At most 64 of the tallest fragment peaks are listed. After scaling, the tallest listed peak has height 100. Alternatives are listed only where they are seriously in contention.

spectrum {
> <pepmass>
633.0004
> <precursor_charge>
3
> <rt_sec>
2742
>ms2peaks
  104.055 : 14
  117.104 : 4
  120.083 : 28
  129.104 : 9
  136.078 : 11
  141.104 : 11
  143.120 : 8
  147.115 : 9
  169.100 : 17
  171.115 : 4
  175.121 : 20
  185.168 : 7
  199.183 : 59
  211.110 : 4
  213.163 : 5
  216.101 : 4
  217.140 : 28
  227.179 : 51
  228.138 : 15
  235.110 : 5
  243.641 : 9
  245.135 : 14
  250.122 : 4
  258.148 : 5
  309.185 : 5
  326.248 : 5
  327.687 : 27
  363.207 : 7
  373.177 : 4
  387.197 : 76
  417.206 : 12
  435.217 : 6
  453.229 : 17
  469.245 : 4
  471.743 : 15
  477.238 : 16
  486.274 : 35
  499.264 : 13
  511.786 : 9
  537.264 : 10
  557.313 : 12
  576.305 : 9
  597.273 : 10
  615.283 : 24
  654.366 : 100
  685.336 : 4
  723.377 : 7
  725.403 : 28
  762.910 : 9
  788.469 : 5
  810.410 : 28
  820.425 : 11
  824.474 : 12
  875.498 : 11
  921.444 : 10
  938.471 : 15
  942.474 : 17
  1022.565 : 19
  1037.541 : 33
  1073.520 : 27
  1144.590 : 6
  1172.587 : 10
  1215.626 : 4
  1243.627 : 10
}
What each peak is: 654.366 = y6; 486.274 = y4; 725.403 = y7; 327.687 = y6 2+; 1073.520 = b10; 175.121 = y1; 942.474 = b9; 471.743 = b9 2+; 104.055 = immonium M; 824.474 = y8; 557.313 = y5; 820.425 = y15 2+; 1243.627 = b12; 1172.587 = b11; 537.264 = b10 2+; 762.910 = y14 2+; 243.641 = y4 2+; 363.207 = y7 2+; 1144.590 = a11; 258.148 = b3; 1215.626 = a12; 469.245 = y4-NH3; 373.177 = b4
Peptide call: SGLDGIRNEMVAPAPVDR
Assignment confidence: almost certain, 99%
Close rivals: nothing close
Explained intensity: 39% | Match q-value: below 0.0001 | Organism: Carnobacterium divergens | Measured neutral mass: 1895.979 Da | Order not fixed by the main ion series: S1-L3, G5-E9, P15-D17
Probably mixed in: IIVQSFVGGTDK (2+), giving 147.115 = y1; 227.179 = b2; 326.248 = b3; 477.238 = y5; 576.305 = y6; 723.377 = y7; 810.410 = y8; 938.471 = y9; 1037.541 = y10

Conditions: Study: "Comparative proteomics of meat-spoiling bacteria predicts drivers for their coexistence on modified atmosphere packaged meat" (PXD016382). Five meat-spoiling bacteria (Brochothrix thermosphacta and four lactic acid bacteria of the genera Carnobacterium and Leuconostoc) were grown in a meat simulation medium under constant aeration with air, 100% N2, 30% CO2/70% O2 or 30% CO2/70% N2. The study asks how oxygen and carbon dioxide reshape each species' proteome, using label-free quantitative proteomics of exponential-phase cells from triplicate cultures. Sample details: material: bacterial cells; medium: meat simulation medium; time: exponential growth phase. The digest was prepared with trypsin. Tandem mass spectra were obtained on Q Exactive HF-X by means of HCD fragmentation.